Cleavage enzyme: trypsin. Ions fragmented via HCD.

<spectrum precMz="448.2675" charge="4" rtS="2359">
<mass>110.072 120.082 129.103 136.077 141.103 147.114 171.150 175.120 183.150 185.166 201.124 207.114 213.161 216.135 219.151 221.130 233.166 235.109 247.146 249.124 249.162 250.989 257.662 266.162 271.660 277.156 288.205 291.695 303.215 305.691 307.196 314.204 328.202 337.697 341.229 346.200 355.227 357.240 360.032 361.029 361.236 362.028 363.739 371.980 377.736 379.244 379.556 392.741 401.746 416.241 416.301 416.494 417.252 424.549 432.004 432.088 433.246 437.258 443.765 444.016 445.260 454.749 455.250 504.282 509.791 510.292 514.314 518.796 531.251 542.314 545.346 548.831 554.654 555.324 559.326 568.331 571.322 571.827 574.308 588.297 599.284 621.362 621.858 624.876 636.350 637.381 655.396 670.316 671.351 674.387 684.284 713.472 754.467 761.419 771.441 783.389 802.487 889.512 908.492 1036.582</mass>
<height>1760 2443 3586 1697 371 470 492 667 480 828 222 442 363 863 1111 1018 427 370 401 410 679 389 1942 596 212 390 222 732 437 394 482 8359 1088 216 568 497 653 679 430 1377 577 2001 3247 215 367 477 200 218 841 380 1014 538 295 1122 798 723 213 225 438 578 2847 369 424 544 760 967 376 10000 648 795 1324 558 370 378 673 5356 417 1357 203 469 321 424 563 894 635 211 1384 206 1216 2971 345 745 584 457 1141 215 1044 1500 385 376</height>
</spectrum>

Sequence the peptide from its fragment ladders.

The precursor ion (m/z 448.2675, charge 4+) has a neutral mass of 1789.041 Da.

y fragments, read from the C-terminus, starting with one water and one proton (19.018):
y1 147.114: +128.096 = K
y2 303.215: +156.101 = R
y3 416.301: +113.086 = L/I
y4 545.346: +129.045 = E
y5 674.387: +129.041 = E
y6 802.487: +128.100 = K
y7 889.512: +87.025 = S
y8 1036.582: +147.070 = F
Step from the last y ion to MH+: 753.47 = an unread stretch

b ladder (N-terminus first), start = proton (1.007):
b2 266.162: +265.155 = perhaps H + K (order unknown)
b3 379.244: +113.082 = L/I
b4 542.314: +163.070 = Y
b5 655.396: +113.082 = L/I
b6 754.467: +99.071 = V

That gives <gap 265.155>LYLVFSKEELRK; these steps do not settle the rest. Any L could be I.

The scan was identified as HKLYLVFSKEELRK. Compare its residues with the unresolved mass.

HK weighs 265.154, for the gap of 265.155.
Total: 1789.025 Da calculated, 1789.041 Da from the precursor.

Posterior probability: 99%
Peak assignments:
y1 147.114
y2 303.215
y3 416.301
y4 545.346
y5 674.387
y5++ 337.697
y6 802.487
y6++ 401.746
y7 889.512
y7++ 445.260
y8 1036.582
y8++ 518.796
y8+++ 346.200
y9++ 568.331
y10++ 624.876
b2 266.162
b3 379.244
b4 542.314
b4++ 271.660
b5 655.396
b5++ 328.202
b6 754.467
b6++ 377.736
y1-H2O 129.103
y6-H2O++ 392.741
y8-H2O++ 509.791
y9-H2O++ 559.326
b3-H2O 361.236
b5-H2O 637.381
a4 514.314
precursor-H2O++++ 443.765
internal LV-CO 185.166
internal FS-CO 207.114
internal LV 213.161
internal SK 216.135
internal VF-CO 219.151
internal FS 235.109
internal VF 247.146
internal LY-CO 249.162
internal LY 277.156
Imm-H 110.072
Imm-F 120.082
Imm-Y 136.077
precursor-H2O++++ isotope 444.016
y8-H2O++ isotope 510.292